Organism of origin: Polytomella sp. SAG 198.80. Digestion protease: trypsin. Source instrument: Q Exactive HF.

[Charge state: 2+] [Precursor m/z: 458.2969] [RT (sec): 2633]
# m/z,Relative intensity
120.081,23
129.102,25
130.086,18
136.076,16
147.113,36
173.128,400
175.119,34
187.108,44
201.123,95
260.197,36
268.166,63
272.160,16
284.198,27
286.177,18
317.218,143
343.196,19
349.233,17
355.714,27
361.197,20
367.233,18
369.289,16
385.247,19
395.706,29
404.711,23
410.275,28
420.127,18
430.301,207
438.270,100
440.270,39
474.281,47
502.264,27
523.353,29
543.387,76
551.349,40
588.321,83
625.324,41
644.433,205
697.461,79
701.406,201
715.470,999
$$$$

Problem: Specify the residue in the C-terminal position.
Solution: Lysine, K.

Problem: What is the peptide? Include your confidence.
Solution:
1) SLATILGLK 99%

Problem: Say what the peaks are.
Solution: 715.470 [y7], 173.128 [a2], 430.301 [y4], 644.433 [y6], 317.218 [y3], 201.123 [b2], 697.461 [y7-H2O], 543.387 [y5], 268.166 [LAT-H2O internal], 147.113 [y1], 260.197 [y2], 284.198 [ILG internal], 129.102 [y1-H2O], 385.247 [TILG internal], 286.177 [LAT internal], 130.086 [y1-NH3], 349.233 [y7-H2O++], 272.160 [b3]